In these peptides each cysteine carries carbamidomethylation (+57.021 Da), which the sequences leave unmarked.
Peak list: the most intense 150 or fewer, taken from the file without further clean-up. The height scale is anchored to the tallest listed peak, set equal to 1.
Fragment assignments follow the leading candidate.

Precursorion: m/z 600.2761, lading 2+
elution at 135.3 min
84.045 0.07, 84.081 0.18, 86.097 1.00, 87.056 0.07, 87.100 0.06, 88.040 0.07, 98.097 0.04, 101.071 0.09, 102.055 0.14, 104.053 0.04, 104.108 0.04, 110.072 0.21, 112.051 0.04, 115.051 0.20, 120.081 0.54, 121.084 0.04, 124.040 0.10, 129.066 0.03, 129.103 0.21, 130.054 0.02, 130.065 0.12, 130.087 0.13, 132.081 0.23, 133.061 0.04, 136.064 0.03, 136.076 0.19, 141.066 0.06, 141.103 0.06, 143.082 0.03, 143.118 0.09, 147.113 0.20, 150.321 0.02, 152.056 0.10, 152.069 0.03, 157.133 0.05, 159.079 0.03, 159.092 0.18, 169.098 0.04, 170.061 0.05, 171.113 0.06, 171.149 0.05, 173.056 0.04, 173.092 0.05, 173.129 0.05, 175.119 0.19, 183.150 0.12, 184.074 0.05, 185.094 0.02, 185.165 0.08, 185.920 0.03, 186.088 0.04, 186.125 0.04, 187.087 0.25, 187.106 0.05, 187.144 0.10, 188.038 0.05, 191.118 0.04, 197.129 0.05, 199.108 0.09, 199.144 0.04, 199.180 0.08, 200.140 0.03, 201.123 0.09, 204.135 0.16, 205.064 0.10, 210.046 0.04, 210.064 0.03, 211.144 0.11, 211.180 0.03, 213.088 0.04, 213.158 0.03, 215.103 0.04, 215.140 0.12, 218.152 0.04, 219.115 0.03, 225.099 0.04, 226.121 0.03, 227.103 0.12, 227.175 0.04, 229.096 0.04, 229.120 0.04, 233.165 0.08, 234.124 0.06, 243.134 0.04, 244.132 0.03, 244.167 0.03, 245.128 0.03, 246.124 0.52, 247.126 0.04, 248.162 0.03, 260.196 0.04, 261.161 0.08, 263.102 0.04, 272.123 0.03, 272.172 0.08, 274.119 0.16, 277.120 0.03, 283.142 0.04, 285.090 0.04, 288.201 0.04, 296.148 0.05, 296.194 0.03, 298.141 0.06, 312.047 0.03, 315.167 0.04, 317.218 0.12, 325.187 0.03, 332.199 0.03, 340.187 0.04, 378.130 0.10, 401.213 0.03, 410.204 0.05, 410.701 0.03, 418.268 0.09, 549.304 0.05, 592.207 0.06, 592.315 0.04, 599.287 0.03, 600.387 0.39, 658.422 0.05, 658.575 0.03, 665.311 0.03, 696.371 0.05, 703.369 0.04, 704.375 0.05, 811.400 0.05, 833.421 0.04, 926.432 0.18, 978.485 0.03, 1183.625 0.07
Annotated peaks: 86.097: imm L/I, 120.081: imm F, 246.124: a2+, 129.103: y1-H2O+, 147.113: y1+, 84.081: imm K-NH3, 159.092: imm W, 926.432: y8+, 274.119: b2+, 204.135: y2+, 130.087: y1-NH3+, 317.218: y3+, 378.130: int DDF, 418.268: y4+, 88.040: imm D, 87.100: imm L/I 13C, 696.371: y6+, 187.106: y2-NH3+, 549.304: y5+, 811.400: y7+, 104.053: imm M, 186.125: y2-H2O+, 121.084: imm F 13C, 247.126: a2+ 13C
Peptide candidates:
* SWDDFMTLGK, probability 0.99
Modified residues: none
Molecular formula: C54H78N12O17S
Intensity explained: 39%
Bonds covered: 8 of 9
Protein's organism: Caenorhabditis elegans

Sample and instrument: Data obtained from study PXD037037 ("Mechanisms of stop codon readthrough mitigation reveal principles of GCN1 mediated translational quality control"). Species listed for the study: Caenorhabditis elegans and Homo sapiens. The proteins underwent trypsin digestion. Instrument: Q Exactive HF, HCD.